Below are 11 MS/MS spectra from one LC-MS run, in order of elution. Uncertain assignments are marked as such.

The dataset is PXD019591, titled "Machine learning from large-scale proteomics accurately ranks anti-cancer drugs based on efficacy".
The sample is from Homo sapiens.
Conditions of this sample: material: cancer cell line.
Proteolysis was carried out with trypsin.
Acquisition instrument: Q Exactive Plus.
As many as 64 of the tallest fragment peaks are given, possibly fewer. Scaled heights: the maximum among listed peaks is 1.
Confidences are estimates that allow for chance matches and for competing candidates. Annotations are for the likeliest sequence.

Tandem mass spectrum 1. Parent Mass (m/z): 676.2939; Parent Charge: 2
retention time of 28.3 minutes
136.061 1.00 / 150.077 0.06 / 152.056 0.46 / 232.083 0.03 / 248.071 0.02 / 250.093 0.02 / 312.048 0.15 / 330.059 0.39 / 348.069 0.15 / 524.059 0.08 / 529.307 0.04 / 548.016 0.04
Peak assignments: y(5) (529.31); b(2) +C[Carbamidomethyl]S (248.07)
Suggested sequence: C[Carbamidomethyl]SLHSAS[Phospho]PASVR [very low, 30%] / C[Carbamidomethyl]SLHS[Phospho]ASPASVR [very low, 20%] / C[Carbamidomethyl]S[Phospho]LHSASPASVR [very low, 5%]

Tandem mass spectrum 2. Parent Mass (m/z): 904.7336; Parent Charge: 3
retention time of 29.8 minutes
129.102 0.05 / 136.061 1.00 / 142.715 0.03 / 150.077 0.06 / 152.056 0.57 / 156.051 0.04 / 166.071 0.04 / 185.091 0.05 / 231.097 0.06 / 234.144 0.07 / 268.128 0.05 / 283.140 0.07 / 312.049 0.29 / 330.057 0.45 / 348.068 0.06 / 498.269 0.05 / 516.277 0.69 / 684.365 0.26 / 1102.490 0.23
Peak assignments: y(2) +SK (234.14); y(5) +PGQ (516.28); y(7) +PA (684.37); b(2) +TE (231.10); b(9) (1102.49); y(1)-H2O (129.10); y(5)-H2O (498.27); internal-PGQ (283.14)
Suggested sequence: TEIKEEEDQPSTSATQSS[Phospho]PAPGQSK [very low, 35%] / TEIKEEEDQPSTSATQS[Phospho]SPAPGQSK [very low, 10%]

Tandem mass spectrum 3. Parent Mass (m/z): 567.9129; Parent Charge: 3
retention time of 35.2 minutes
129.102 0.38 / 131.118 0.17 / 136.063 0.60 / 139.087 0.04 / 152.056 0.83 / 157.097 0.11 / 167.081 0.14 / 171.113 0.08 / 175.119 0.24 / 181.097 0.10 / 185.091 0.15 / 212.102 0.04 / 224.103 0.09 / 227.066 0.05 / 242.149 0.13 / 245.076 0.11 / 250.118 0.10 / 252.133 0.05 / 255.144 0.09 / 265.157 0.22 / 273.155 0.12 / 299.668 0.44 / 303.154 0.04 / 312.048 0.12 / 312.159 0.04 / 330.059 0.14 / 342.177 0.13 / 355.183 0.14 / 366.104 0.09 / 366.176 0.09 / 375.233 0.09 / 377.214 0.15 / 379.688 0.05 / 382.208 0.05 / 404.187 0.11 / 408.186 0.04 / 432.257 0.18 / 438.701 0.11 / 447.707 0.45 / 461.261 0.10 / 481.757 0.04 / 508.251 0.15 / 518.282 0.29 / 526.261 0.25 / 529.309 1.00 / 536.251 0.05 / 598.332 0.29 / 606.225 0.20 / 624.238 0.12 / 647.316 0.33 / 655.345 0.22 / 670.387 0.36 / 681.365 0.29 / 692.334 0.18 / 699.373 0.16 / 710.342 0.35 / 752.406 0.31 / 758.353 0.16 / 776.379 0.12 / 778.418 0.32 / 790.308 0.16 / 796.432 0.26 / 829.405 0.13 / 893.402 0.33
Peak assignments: y(1) +R (175.12); y(3) +SL (375.23); y(4) +G (432.26); y(5) +P (529.31); y(5)++ (265.16); y(8)++ +PTS[Phospho] (447.71); b(3) +SGK (273.16); b(6) +S[Phospho]PS (624.24); y(6)-H3PO4 (598.33); y(6)-H3PO4++ (299.67); y(7)-H3PO4 (699.37); y(8)-H3PO4 (796.43); y(8)-H2O++ (438.70); b(3)-H2O (255.14); b(4)-H3PO4 (342.18); b(6)-H3PO4 (526.26); b(6)-H2O (606.23); b(7)-H3PO4++ (312.16); b(8)-H3PO4 (710.34); b(8)-H2O (790.31); internal-PTS[Phospho] (366.10)
Suggested sequence: SGKS[Phospho]PSPSPTS[Phospho]PGSLR [moderate, 75%] / SGKSPS[Phospho]PSPTS[Phospho]PGSLR [very low, 15%] / S[Phospho]GKSPSPSPTS[Phospho]PGSLR [very low, 5%]

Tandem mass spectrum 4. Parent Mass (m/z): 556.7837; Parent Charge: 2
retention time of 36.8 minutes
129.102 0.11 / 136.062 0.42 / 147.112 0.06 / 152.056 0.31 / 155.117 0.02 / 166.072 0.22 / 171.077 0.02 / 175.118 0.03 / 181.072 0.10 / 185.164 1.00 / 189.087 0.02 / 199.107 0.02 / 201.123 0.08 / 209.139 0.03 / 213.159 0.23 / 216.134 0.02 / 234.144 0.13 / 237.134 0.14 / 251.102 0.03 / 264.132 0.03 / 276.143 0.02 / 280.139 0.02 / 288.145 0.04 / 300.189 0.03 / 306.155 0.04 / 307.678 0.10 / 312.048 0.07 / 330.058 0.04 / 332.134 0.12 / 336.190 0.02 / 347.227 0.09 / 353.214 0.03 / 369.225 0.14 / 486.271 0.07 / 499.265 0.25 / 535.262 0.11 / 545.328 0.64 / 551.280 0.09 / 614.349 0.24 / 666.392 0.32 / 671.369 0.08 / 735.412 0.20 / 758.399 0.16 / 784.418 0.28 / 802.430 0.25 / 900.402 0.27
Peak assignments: y(1) +K (147.11); y(2) +S (234.14); y(3) +I (347.23); y(5) +PT (545.33); y(8) +STS[Phospho] (900.40); b(2) +VL (213.16); b(3) +S (300.19); y(1)-H2O (129.10); y(2)-H2O (216.13); y(6)-H3PO4 (614.35); y(6)-H3PO4++ (307.68); y(8)-H3PO4 (802.43); a(2) (185.16); internal-ST-H2O (171.08); internal-ST (189.09); internal-PT (199.11); internal-LS (201.12)
Suggested sequence: VLSTS[Phospho]PTISK [very high, 98%]
Modified residues: phosphorylation on S5
Elemental formula: C45H82N11O19P

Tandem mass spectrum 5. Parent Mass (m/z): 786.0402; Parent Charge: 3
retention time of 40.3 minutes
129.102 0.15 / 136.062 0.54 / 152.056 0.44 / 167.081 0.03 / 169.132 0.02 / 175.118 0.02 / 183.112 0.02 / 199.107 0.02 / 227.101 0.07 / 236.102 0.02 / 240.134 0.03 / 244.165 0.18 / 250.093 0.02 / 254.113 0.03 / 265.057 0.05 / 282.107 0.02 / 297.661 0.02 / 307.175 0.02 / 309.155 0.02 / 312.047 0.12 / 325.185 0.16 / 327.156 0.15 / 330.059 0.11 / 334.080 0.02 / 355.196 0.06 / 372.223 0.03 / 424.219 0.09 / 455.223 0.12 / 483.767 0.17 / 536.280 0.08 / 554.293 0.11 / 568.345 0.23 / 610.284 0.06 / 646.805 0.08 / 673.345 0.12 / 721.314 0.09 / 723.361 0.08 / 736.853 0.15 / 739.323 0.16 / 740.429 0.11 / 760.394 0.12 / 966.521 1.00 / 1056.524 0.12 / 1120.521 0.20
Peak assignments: y(2) +PK (244.17); y(3) +Q (372.22); y(5) +PV (568.35); y(7) +TA (740.43); y(9) +PE (966.52); y(9)++ (483.77); y(1)-H2O (129.10); y(3)-NH3 (355.20); b(3)-H2O (240.13); b(5)-H3PO4 (424.22); b(7)-H3PO4 (610.28); b(8)-H3PO4 (739.32); b(13)-H3PO4++ (646.81); b(21)-H3PO4++ (1056.52); internal-EP-CO (199.11); internal-EP (227.10); internal-S[Phospho]P (265.06); internal-PVQ (325.19); internal-PNDK (455.22); internal-PNDKV (554.29)
Suggested sequence: GSIS[Phospho]PDAEPNDKVPETAPVQPK [high, 85%] / GS[Phospho]ISPDAEPNDKVPETAPVQPK [very low, 5%]
Modified residues: phosphorylation on S4
Elemental formula: C98H159N26O39P

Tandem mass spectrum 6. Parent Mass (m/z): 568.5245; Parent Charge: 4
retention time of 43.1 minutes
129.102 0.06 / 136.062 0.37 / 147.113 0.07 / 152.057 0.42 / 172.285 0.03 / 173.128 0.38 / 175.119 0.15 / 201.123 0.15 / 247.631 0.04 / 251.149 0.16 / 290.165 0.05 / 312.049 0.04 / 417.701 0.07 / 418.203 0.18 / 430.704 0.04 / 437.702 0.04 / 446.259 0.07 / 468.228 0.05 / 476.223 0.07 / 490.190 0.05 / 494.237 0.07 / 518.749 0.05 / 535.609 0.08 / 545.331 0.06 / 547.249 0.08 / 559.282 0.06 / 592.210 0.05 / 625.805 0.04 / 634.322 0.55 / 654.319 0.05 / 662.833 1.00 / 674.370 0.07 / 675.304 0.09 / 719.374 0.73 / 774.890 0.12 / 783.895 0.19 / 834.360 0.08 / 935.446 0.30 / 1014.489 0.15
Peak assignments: y(1) +R (175.12); y(3) +NE (418.20); y(4) +E (547.25); y(5) +Q (675.30); y(8) +PLE (1014.49); y(10)++ +PR (634.32); y(11)++ +G (662.83); y(12)++ +L (719.37); y(13)++ +E (783.90); b(2) +LH (251.15); b(5) +S[Phospho]SS (592.21); y(10)-NH3++ (625.81); y(11)-NH3++ (654.32); y(13)-H2O++ (774.89); b(5)-H3PO4 (494.24); internal-SL-CO (173.13); internal-SL (201.12)
Suggested sequence: LHS[Phospho]SSLELGPRPLEQENER [low, 55%] / LHSS[Phospho]SLELGPRPLEQENER [very low, 25%] / LHSSS[Phospho]LELGPRPLEQENER [very low, 20%]

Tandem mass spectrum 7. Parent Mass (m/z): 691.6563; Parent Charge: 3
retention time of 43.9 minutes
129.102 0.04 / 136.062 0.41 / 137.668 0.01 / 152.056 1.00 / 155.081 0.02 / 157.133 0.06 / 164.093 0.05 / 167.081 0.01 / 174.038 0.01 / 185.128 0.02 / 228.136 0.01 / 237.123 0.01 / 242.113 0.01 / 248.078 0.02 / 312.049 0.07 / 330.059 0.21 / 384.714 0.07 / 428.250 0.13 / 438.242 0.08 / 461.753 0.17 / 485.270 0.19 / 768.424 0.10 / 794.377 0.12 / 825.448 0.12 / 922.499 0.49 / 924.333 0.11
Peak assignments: y(4) (428.25); y(5) +G (485.27); y(8) +PSV (768.42); y(8)++ (384.71); y(9) +G (825.45); y(10) +P (922.50); y(10)++ (461.75); b(2) +AL (185.13); b(9) (924.33); y(1)-H2O (129.10); a(2) (157.13); internal-PG (155.08); internal-VQ (228.14); internal-GPS (242.11)
Suggested sequence: ALSGTS[Phospho]PDDVQPGPSVGPPSK [moderate, 65%] / ALS[Phospho]GTSPDDVQPGPSVGPPSK [very low, 15%] / ALSGT[Phospho]SPDDVQPGPSVGPPSK [very low, 10%]

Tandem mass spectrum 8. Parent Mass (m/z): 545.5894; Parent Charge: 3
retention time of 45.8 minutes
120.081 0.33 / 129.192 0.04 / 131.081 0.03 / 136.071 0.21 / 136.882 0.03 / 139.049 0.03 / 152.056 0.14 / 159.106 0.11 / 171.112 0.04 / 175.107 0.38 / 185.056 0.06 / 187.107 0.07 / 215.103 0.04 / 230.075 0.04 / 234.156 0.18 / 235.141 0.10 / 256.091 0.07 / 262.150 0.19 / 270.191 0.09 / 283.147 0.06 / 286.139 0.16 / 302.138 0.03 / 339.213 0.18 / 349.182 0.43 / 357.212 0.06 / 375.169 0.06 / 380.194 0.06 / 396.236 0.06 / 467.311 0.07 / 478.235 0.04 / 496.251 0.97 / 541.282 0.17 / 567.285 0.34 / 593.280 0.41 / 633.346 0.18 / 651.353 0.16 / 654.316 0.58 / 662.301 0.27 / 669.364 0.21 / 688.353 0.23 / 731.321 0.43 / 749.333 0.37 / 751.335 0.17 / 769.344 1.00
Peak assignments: y(2) +SR (262.15); y(3) +S (349.18); y(4) +F (496.25); y(5) +A (567.29); y(6) +S (654.32); y(7) +D (769.34); b(2) +RL (270.19); b(5) +S[Phospho]GV (593.28); y(7)-H2O (751.34); y(14)-NH3++ (731.32); b(3)-H3PO4 (339.21); b(4)-H3PO4 (396.24); b(6)-H2O (662.30); b(7)-H3PO4 (669.36); b(7)-H2O (749.33); b(7)-H2O++ (375.17); internal-VS (187.11); internal-VD (215.10); imm F (120.08)
Suggested sequence: RLS[Phospho]GVSSVDSAFSSR [very high, 99%]
Modified residues: phosphorylation on S3
Elemental formula: C64H108N21O27P
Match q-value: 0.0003

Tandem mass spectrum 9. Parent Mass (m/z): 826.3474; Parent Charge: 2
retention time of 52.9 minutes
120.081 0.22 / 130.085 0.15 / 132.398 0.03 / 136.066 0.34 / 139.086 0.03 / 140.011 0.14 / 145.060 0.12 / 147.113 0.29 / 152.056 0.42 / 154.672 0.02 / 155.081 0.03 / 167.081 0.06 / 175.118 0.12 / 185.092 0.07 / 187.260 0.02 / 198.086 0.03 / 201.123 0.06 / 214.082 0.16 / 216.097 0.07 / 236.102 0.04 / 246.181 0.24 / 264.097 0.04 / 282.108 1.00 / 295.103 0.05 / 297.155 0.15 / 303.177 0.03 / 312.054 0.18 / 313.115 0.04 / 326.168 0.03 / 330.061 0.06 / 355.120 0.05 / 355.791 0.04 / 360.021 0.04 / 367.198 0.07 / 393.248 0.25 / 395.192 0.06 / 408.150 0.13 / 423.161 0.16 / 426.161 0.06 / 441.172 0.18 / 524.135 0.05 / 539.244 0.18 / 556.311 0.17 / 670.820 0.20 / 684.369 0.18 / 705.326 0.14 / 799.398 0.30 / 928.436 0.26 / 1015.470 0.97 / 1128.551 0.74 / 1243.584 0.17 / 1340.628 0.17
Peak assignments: y(1) +K (147.11); y(2) +V (246.18); y(3) +F (393.25); y(4) +Y (556.31); y(5) +Q (684.37); y(6) +D (799.40); y(7) +E (928.44); y(8) +S (1015.47); y(9) +L (1128.55); y(10) +D (1243.58); y(11) +P (1340.63); y(11)++ (670.82); b(2) +SG (145.06); b(3) +S[Phospho] (312.05); b(5) +PD (524.14); y(1)-NH3 (130.09); y(12)-H3PO4++ (705.33); b(3)-H3PO4 (214.08); b(5)-H3PO4 (426.16); b(6)-H3PO4 (539.24); internal-LS (201.12); internal-PDL (326.17); imm F (120.08)
Suggested sequence: SGS[Phospho]PDLSEDQYFVK [very high, 99%]
Modified residues: phosphorylation on S3
Elemental formula: C69H103N16O29P
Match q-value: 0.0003

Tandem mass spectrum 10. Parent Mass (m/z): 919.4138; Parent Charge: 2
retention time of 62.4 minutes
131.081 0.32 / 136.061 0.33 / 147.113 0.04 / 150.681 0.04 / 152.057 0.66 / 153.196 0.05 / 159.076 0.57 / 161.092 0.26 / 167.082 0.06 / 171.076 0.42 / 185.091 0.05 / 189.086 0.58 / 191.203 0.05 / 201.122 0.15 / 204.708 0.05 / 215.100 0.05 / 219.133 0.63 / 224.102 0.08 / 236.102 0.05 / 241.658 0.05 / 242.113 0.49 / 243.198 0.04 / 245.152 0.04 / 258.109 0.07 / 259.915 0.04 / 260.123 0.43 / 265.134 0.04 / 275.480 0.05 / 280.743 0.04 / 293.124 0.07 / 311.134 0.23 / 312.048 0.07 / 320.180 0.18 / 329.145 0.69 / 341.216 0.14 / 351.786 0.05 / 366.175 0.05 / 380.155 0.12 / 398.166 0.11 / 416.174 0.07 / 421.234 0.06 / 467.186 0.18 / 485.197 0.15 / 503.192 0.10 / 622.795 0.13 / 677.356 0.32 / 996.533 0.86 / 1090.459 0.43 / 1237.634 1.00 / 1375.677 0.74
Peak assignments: y(2) +SL (219.13); y(3) +T (320.18); y(9) (996.53); y(12) +PGS (1237.63); b(2) +SA (159.08); b(3) +T (260.12); y(2)-H2O (201.12); b(3)-H2O (242.11); b(4)-H3PO4 (329.15); b(5)-H3PO4 (416.17); a(2) (131.08); internal-TS-CO (161.09); internal-SP-H2O (167.08); internal-TS-H2O (171.08); internal-SP (185.09); internal-TS (189.09); internal-PLHSLE (677.36)
Suggested sequence: SATS[Phospho]SSPGSPLHSLETSL [low, 40%] / SATSSS[Phospho]PGSPLHSLETSL [very low, 35%] / SATSS[Phospho]SPGSPLHSLETSL [very low, 5%]

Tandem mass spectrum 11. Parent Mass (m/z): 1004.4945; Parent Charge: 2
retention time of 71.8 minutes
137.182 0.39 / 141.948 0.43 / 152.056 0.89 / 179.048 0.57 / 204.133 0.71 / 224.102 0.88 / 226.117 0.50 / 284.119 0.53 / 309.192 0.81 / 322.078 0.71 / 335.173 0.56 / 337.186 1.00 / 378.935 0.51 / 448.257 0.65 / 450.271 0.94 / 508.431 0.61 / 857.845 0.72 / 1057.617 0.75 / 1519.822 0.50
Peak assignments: y(2) +GK (204.13); y(3) +M (335.17); y(4) +L (448.26); b(3) +S[Phospho]PG (322.08); b(3)-H3PO4 (224.10); b(4)-H3PO4 (337.19); b(5)-H3PO4 (450.27); internal-PQ (226.12)
Suggested sequence: S[Phospho]PGLLSSDNPQLSALLMGK [high, 90%]
Modified residues: phosphorylation on S1
Elemental formula: C83H143N22O31PS
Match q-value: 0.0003